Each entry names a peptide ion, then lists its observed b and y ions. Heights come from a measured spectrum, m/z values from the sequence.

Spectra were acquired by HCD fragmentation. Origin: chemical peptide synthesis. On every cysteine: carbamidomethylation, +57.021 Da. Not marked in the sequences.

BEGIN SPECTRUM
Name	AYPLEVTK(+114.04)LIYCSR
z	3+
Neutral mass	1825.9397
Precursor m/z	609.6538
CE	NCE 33
M/Z|rel. int.|Ion
585.245|100|y4
698.329|64|y5
811.413|39|y6
422.182|24|y3
796.927|21|y12^2
1154.599|21|y8
235.108|15|b2
1053.551|12|y7
1253.667|11|y9
1382.710|8|y10
262.151|6|y2
577.803|6|y8^2
175.119|5|y1
527.279|5|y7^2
691.858|5|y10^2
293.126|3|y4^2
627.337|3|y9^2
748.401|3|y11^2
332.160|2|b3
349.668|2|y5^2
1495.794|2|y11
END SPECTRUM

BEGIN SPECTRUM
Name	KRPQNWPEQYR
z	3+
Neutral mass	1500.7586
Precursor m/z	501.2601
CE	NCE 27
M/Z|rel. int.|Ion
692.336|100|y5
346.672|28|y5^2
405.722|25|b6^2
595.283|14|y4
624.358|13|b5
466.241|7|y3
810.437|7|b6
175.119|6|y1
687.339|5|y10^2
439.711|4|y6^2
312.682|3|b5^2
878.416|3|y6
285.203|2|b2
338.182|2|y2
454.248|2|b7^2
510.315|2|b4
609.289|2|y9^2
992.458|2|y7
END SPECTRUM

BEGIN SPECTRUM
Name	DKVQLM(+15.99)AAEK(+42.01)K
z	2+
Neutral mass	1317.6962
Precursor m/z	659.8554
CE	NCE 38
M/Z|rel. int.|Ion
317.218|100|y2
244.129|77|b2
343.198|61|b3
588.335|41|y5
517.298|32|y4
848.455|25|y7
735.371|23|y6
147.113|22|y1
976.513|22|y8
446.261|20|y3
471.256|10|b4
1075.582|10|y9
584.340|7|b5
END SPECTRUM

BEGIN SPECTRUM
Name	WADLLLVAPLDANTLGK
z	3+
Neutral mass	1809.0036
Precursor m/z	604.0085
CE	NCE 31
M/Z|rel. int.|Ion
712.403|100|b6
464.759|70|y9^2
599.319|68|b5
204.134|35|y2
928.510|35|y9
373.151|33|b3
718.373|29|y7
811.471|29|b7
486.235|22|b4
831.457|17|y8
147.113|14|y1
603.346|13|y6
258.124|11|b2
812.469|11|y16^2
500.277|8|y10^2
882.508|8|b8
999.547|8|y10
418.266|6|y4
532.309|5|y5
317.218|3|y3
1098.615|3|y11
END SPECTRUM

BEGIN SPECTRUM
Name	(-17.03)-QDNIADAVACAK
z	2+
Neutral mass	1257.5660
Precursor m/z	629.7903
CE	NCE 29
M/Z|rel. int.|Ion
805.387|100|y8
341.109|56|b3
734.350|56|y7
454.193|44|b4
449.218|39|y4
619.323|26|y6
548.286|21|y5
378.181|18|y3
525.230|13|b5
640.257|10|b6
147.113|9|y1
711.294|8|b7
218.150|7|y2
227.066|6|b2
918.471|3|y9
810.363|2|b8
END SPECTRUM

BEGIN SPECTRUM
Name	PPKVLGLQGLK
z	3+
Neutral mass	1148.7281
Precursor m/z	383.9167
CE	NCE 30
M/Z|rel. int.|Ion
615.382|100|y6
827.535|62|y8
147.113|59|y1
317.218|55|y3
728.466|54|y7
526.845|49|y10^2
445.277|41|y4
592.382|29|b6
323.208|21|b3
478.319|21|y9^2
558.361|16|y5
422.276|15|b4
260.197|13|y2
705.466|13|b7
955.630|13|y9
535.360|11|b5
890.546|11|b9
268.184|9|b5^2
353.237|5|b7^2
445.777|5|b9^2
279.684|2|y5^2
364.737|2|y7^2
195.113|1|b2
223.142|1|y4^2
296.694|1|b6^2
END SPECTRUM

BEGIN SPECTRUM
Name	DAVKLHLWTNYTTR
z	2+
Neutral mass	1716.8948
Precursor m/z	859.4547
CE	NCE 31
M/Z|rel. int.|Ion
1191.591|100|y9
941.448|69|y7
1054.532|61|y8
1304.675|48|y10
527.319|40|b5
716.888|36|y11^2
755.368|23|y6
664.378|22|b6
777.462|22|b7
801.941|17|y13^2
286.140|15|b3
596.299|15|y9^2
187.071|13|b2
766.423|11|y12^2
414.235|9|b4
654.321|8|y5
1432.770|8|y11
175.119|7|y1
652.841|7|y10^2
963.541|6|b8
377.214|4|y3
540.278|3|y4
276.167|2|y2
1064.589|2|b9
1341.695|2|b11
1178.632|1|b10
END SPECTRUM

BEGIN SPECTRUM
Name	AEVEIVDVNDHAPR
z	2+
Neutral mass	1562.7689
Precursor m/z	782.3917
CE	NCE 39
M/Z|rel. int.|Ion
480.268|100|y4
201.087|94|b2
1022.501|40|y9
300.155|36|b3
923.433|36|y8
808.406|34|y7
272.172|30|y2
429.198|26|b4
1135.585|17|y10
343.209|15|y3
709.338|15|y6
1264.628|10|y11
175.119|9|y1
595.295|6|y5
511.754|3|y9^2
542.282|3|b5
1363.696|3|y12
404.707|2|y7^2
462.220|2|y8^2
568.296|1|y10^2
END SPECTRUM